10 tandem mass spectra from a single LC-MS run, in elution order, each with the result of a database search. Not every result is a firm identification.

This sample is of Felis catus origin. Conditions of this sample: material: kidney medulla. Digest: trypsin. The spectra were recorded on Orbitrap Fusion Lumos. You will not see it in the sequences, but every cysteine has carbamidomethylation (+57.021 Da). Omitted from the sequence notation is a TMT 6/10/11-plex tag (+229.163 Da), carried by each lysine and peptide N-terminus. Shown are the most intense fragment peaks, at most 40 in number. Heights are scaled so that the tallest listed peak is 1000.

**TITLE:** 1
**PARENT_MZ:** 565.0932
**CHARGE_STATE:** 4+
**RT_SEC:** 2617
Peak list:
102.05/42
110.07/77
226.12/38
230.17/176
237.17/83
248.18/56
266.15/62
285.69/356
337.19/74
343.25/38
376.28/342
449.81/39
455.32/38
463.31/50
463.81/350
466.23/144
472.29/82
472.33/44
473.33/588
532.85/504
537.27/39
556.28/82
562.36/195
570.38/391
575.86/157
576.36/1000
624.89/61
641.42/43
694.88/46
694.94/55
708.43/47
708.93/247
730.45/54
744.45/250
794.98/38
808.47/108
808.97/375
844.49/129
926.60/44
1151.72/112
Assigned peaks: 576.36 b6²⁺, 473.33 y2, 570.38 y3, 808.97 b11²⁺, 285.69 y3²⁺, 463.81 b4²⁺, 376.28 y1, 744.45 b10²⁺, 708.93 b9²⁺, 230.17 tag ion, 466.23 PPAAE internal, 844.49 b12²⁺, 1151.72 b6, 237.17 y2²⁺, 472.29 b2, 337.19 PPAA internal, 266.15 PPA internal, 624.89 b7²⁺, 926.60 b4, 641.42 y4, 102.05 imm(E), 537.27 PPAAEA internal, 226.12 PQ internal, 455.32 y2-H2O, 343.25 b1
Best hit: LEPKPQPPAAEAPPK [99%]
Mass error: -0.6 ppm

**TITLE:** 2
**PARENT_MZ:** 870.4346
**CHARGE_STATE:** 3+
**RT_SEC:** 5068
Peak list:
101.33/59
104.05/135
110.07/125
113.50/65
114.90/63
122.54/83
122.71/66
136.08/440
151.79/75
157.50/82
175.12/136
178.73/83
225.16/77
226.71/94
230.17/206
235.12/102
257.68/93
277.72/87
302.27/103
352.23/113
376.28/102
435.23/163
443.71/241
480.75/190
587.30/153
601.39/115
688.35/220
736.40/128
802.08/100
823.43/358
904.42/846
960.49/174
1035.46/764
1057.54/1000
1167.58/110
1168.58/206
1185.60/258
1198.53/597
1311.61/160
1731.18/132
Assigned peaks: 1057.54 y9, 904.42 b7, 1035.46 b8, 1198.53 b9, 136.08 imm(Y), 823.43 y7, 1185.60 y10, 688.35 b5, 1168.58 y10-NH3, 230.17 tag ion, 480.75 y8²⁺, 960.49 y8, 435.23 y3, 1311.61 b10, 587.30 b4, 175.12 y1, 104.05 imm(M), 736.40 y6, 110.07 imm(H), 235.12 PH internal
Best hit: NGGETSEMYLIQPHSSITPYR [99%]
Mass error: +1.0 ppm

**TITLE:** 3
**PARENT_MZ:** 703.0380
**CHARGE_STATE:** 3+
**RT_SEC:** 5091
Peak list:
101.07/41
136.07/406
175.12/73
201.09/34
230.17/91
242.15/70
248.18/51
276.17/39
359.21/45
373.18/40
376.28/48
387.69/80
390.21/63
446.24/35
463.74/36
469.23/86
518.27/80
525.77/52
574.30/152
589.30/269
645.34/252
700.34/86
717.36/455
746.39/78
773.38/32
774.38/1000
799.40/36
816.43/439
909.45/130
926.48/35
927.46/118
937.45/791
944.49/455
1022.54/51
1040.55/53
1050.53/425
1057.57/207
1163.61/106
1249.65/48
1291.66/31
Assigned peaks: 774.38 b5, 937.45 b6, 944.49 y8, 717.36 y6, 816.43 y7, 1050.53 b7, 136.07 imm(Y), 589.30 y5, 645.34 b4, 1057.57 y9, 574.30 b3, 909.45 a6, 927.46 y8-NH3, 1163.61 b8, 230.17 tag ion, 700.34 y6-NH3, 518.27 y4, 746.39 a5, 175.12 y1, 242.15 LQ internal, 390.21 y3, 1040.55 y9-NH3, 1022.54 a7, 359.21 b1, 101.07 imm(Q), 373.18 y3-NH3, 276.17 y2, 799.40 y7-NH3, 463.74 y8-H2O²⁺, 926.48 y8-H2O, 446.24 b2, 201.09 AE internal, 1291.66 b9
Best hit: ESQAEYLLQVQAQNTR [99%]
Mass error: +0.6 ppm

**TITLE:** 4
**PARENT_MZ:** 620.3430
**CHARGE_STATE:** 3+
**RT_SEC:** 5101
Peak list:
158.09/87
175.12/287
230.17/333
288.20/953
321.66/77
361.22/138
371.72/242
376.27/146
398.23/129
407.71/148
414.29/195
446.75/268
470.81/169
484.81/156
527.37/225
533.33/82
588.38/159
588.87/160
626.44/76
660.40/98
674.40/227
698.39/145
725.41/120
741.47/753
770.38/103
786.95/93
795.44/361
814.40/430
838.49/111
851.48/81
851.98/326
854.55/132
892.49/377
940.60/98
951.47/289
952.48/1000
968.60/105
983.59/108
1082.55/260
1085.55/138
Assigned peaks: 288.20 y2, 741.47 b5, 230.17 tag ion, 175.12 y1, 527.37 b3, 414.29 b2, 854.55 b6, 983.59 b7, 158.09 y1-NH3, 626.44 b4
Best hit: ALLVDLEPGTMDSIR [98%]
Mass error: -0.1 ppm
Likely also present: ALGRDLLPPGGAPAGLR [z=3] - 698.39 y8, 795.44 y9, 892.49 y10, 968.60 b7

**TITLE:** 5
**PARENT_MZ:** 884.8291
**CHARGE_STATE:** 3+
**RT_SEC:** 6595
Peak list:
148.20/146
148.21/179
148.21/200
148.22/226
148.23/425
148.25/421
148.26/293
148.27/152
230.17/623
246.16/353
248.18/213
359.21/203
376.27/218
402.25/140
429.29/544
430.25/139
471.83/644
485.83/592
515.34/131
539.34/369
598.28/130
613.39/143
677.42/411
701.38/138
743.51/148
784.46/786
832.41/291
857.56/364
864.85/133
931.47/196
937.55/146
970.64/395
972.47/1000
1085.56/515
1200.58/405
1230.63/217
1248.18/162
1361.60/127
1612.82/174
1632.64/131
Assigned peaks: 972.47 y9, 784.46 b11²⁺, 230.17 tag ion, 485.83 b5²⁺, 429.29 b4²⁺, 1085.56 y10, 677.42 b9²⁺, 1200.58 y11, 970.64 b5, 857.56 b4, 246.16 y2, 743.51 b3, 613.39 b8²⁺, 598.28 PGTQVD internal
Best hit: KGVNLPGTQVDLPGLSEQDAR [90%]
Mass error: +0.2 ppm

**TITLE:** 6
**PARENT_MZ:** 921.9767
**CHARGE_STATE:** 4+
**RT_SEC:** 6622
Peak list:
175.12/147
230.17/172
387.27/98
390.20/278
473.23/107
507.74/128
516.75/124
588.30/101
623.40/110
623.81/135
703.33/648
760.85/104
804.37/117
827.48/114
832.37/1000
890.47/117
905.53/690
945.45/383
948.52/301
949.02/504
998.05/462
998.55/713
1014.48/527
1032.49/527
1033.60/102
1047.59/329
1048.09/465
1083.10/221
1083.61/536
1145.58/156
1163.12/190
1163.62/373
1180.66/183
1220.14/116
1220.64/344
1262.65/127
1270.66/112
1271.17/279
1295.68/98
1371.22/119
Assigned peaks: 832.37 b5, 998.55 y15²⁺ 13C, 905.53 y8, 703.33 b4, 1083.61 y17²⁺ 13C, 1014.48 b7-H2O, 1032.49 b7, 949.02 y14²⁺ 13C, 1048.09 y16²⁺ 13C, 998.05 y15²⁺, 945.45 b6, 1163.62 y10-NH3, 1047.59 y16²⁺, 948.52 y14²⁺, 1271.17 y20²⁺ 13C, 390.20 b1, 1083.10 y17²⁺, 1163.12 y18²⁺, 1180.66 y10, 230.17 tag ion, 1145.58 b8, 175.12 y1, 804.37 a5, 1220.14 y19²⁺, 1270.66 y20²⁺, 623.40 y5, 1033.60 y9, 588.30 b3, 1295.68 y11, 387.27 y3
Best hit: CPTDELSLTNCAVVNEKDFQPGQHVIVR [99%]
Mass error: -0.8 ppm

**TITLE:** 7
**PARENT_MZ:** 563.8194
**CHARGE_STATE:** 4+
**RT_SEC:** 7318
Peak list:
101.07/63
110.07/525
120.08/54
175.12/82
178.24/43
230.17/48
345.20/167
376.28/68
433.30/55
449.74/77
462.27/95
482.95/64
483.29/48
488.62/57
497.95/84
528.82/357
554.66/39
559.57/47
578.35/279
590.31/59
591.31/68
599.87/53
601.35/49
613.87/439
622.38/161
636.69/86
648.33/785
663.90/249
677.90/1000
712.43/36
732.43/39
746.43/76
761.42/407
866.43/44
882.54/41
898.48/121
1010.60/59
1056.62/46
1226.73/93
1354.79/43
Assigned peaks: 677.90 b10²⁺, 648.33 y6, 110.07 imm(H), 613.87 b9²⁺, 761.42 y7, 528.82 b7²⁺, 578.35 b8²⁺, 345.20 b1, 898.48 y8, 462.27 y4, 1226.73 b9, 636.69 y17³⁺, 497.95 b11³⁺, 175.12 y1, 449.74 y8²⁺, 746.43 b11²⁺, 591.31 y5, 101.07 imm(Q), 590.31 y11-NH3²⁺, 230.17 tag ion, 559.57 precursor-NH3⁴⁺, 1056.62 b7, 1354.79 b10, 554.66 b13³⁺
Best hit: DTRLVLEVAQHLGESTVR [99%]
Mass error: -0.1 ppm

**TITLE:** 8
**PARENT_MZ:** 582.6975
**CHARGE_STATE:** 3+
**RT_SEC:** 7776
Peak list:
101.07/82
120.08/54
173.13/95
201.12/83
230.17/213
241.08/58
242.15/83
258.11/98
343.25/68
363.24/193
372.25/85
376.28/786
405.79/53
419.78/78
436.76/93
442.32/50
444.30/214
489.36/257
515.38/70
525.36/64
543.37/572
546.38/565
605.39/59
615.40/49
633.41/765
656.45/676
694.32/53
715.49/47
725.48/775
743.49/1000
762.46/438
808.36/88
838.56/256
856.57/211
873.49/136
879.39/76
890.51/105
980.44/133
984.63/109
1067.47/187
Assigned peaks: 743.49 b5, 376.28 y1, 725.48 b5-H2O, 633.41 y4, 656.45 b4, 543.37 b3, 546.38 y3, 762.46 y5, 489.36 y2, 838.56 b6-H2O, 444.30 b2, 230.17 tag ion, 856.57 b6, 873.49 y6-NH3, 984.63 b7, 890.51 y6, 258.11 QE internal, 173.13 TV-CO internal, 436.76 y6-H2O²⁺, 201.12 TV internal, 242.15 LQ internal, 101.07 imm(Q), 515.38 a3, 343.25 b1, 525.36 b3-H2O, 615.40 y4-H2O, 715.49 a5
Best hit: LTVLSLQESGLK [99%]
Mass error: +0.1 ppm

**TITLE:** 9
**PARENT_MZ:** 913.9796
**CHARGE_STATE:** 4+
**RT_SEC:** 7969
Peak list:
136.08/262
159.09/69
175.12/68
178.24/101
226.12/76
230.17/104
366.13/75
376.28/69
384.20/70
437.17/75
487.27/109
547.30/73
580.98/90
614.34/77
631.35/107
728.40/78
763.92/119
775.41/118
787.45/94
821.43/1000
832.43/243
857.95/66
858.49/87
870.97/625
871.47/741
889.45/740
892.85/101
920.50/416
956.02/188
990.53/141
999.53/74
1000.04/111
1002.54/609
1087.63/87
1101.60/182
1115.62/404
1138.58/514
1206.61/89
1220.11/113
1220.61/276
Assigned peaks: 821.43 b13²⁺, 871.47 b14²⁺ 13C, 889.45 y11, 870.97 b14²⁺, 1002.54 y12, 1138.58 b19²⁺, 920.50 b15²⁺, 1220.61 b20²⁺ 13C, 136.08 imm(Y), 832.43 y10, 956.02 b16²⁺, 1101.60 y13, 990.53 b17-H2O²⁺, 763.92 b12²⁺, 775.41 y9, 1220.11 b20²⁺, 1000.04 b17²⁺ 13C, 487.27 b2, 631.35 y7, 230.17 tag ion, 728.40 b11²⁺, 226.12 PQ internal, 437.17 ASYD internal, 366.13 SYD internal, 999.53 b17²⁺, 547.30 b7²⁺, 175.12 y1
Best hit: QEPQPQRPPPAADVVASYDYLVIGGGSGGLASAR [99%]
Mass error: +1.2 ppm

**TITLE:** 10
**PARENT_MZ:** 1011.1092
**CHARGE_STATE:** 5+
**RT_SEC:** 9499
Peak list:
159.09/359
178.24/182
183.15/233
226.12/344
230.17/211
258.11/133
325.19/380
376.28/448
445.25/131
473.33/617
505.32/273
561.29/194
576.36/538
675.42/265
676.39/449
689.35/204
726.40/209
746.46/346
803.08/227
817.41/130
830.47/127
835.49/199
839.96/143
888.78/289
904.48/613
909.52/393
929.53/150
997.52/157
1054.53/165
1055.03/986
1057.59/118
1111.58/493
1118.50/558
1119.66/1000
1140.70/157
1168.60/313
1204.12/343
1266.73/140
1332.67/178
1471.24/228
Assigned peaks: 473.33 y2, 1118.50 b8, 376.28 y1, 325.19 VPQ internal, 159.09 imm(W), 230.17 tag ion, 689.35 b4, 835.49 y5, 561.29 b3, 817.41 b5
Best hit: EAMQQADDWLGVPQVITPEEIIHPDVDEHSVMTYLSQFPK [60%]
Likely also present: ELGFPGVQIGSHINEWDLNAQELFPIYAVAEK [z=4] - 505.32 y2, 576.36 y3, 675.42 y4, 676.39 b4, 746.46 y5, 909.52 y6, 929.53 b7, 1057.59 b8, 1119.66 y8, 1266.73 y9